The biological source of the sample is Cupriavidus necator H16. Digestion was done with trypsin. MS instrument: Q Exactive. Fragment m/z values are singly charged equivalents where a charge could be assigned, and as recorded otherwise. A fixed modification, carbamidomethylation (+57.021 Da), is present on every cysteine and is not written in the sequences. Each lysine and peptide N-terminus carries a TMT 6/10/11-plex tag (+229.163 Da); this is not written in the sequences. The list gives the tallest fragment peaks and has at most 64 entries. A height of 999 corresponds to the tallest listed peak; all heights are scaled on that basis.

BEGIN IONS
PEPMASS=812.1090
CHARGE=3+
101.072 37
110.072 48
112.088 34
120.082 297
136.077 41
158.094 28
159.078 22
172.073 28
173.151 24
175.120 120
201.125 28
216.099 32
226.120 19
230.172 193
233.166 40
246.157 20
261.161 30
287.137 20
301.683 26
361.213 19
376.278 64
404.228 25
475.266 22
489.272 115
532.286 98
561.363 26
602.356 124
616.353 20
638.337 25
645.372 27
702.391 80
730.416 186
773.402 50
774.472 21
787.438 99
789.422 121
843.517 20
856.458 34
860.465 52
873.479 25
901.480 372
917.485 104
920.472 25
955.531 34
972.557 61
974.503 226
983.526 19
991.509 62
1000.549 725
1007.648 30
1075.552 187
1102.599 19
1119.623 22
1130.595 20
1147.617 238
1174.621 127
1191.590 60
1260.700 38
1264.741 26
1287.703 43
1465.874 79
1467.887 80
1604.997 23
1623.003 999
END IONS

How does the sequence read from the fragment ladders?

From precursor m/z 812.1090 and charge 3+, the neutral mass comes to 2433.305 Da.

y ions, from the C-terminus, starting at water plus a proton (19.018):
y1 175.120: +156.102 = R
y2 246.157: +71.037 = A
y4 404.228: +158.071 = a gap consistent with A + S, or G + T
y5 475.266: +71.038 = A
y6 532.286: +57.020 = G
y7 645.372: +113.086 = L/I
y8 702.391: +57.019 = G
y9 789.422: +87.031 = S
y10 860.465: +71.043 = A
y11 917.485: +57.020 = G
y12 974.503: +57.018 = G
y13 1075.552: +101.049 = T
y14 1174.621: +99.069 = V
y15 1287.703: +113.082 = L/I
Whole peptide (MH+) minus the last y ion: 1146.61 = an open gap

Starting from a proton (1.007), the b series reads from the N-terminus:
b1 361.213: +360.206 = M with the terminal +229.16
b2 489.272: +128.059 = Q
b3 602.356: +113.084 = L/I
b4 730.416: +128.060 = Q
b5 787.438: +57.022 = G
b6 901.480: +114.042 = N
b7 1000.549: +99.069 = V
b8 1147.617: +147.068 = F
b9 1260.700: +113.083 = L/I

Combined: MQLQGNVFLVTGGASGLGA[158.071]AR. These steps give only the mass of each gap. Any L could be I.

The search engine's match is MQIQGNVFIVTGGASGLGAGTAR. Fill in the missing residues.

GT accounts for the 158.071 gap (calc. 158.069).
Calculated mass 2433.300 Da; observed 2433.305 Da.

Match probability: 99%
Assigned peaks: y1 +R 175.120, y2 +A 246.157, y4 +GT 404.228, y5 +A 475.266, y6 +G 532.286, y7 +L 645.372, y8 +G 702.391, y9 +S 789.422, y10 +A 860.465, y11 +G 917.485, y12 +G 974.503, y13 +T 1075.552, y14 +V 1174.621, y15 +I 1287.703, b1 +M 361.213, b2 +Q 489.272, b3 +I 602.356, b4 +Q 730.416, b5 +G 787.438, b6 +N 901.480, b7 +V 1000.549, b8 +F 1147.617, b9 +I 1260.700, y1-NH3 158.094, b7-NH3 983.526, b8-NH3 1130.595, a6 873.479, a7 972.557, a8 1119.623, TG internal 159.078, GN internal 172.073, VT internal 201.125, TGG internal 216.099, FI-CO internal 233.166, FI internal 261.161, TGGA internal 287.137, immonium Q 101.072, immonium R-NH3 112.088, immonium F 120.082, intact tag 230.172